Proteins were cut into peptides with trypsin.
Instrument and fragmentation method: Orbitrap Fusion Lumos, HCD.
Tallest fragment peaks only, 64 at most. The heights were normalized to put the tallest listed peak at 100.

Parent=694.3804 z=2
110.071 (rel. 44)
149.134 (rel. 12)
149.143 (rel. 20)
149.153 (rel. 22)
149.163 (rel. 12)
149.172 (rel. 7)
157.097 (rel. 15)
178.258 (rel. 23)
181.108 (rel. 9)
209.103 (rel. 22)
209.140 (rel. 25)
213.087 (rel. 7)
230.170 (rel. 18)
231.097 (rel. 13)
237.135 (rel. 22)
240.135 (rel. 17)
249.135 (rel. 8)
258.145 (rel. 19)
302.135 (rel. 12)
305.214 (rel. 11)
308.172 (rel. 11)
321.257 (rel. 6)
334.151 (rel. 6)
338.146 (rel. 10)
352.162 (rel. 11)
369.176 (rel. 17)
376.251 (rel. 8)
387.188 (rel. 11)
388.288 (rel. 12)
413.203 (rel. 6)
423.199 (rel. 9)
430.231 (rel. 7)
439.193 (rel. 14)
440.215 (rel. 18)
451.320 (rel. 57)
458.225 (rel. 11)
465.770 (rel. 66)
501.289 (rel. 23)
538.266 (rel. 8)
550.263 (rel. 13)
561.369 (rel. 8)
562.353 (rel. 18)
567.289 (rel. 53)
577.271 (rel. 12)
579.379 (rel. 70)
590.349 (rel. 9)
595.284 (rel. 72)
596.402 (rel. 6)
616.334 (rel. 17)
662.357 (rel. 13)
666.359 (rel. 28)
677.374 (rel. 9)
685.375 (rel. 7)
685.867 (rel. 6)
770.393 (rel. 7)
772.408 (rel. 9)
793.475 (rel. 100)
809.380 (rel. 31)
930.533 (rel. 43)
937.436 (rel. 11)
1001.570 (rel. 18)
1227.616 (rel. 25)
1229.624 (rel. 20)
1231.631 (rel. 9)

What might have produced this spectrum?
GVTEAHVDQK[+304.2071]
Confidence: very strong
Could also be: none

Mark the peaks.
451.320: y1+
579.379: y2+
793.475: y4+
930.533: y5+
465.770: y5++
1001.570: y6+
501.289: y6++
616.334: y8++
157.097: b2+
258.145: b3+
387.188: b4+
458.225: b5+
595.284: b6+
809.380: b8+
937.436: b9+
561.369: y2-H2O+
562.353: y2-NH3+
677.374: y3-NH3+
240.135: b3-H2O+
369.176: b4-H2O+
440.215: b5-H2O+
577.271: b6-H2O+
430.231: a5+
567.289: a6+
685.375: precursor-H2O++
685.867: precursor-NH3++
181.108: AH-CO internal
209.103: AH internal
209.140: HV-CO internal
213.087: TE-H2O internal
231.097: TE internal
237.135: HV internal
302.135: TEA internal
308.172: AHV internal
338.146: EAH internal
352.162: HVD internal
423.199: AHVD internal
439.193: TEAH internal
110.071: imm H
305.214: intact tag

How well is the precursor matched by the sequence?
Calculated m/z: 694.3787; error: +2.5 ppm.

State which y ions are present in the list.
y1, y2, y4, y5, y6 and y8.

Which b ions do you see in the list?
b2, b3, b4, b5, b6, b8 and b9.

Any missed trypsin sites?
No missed cleavages.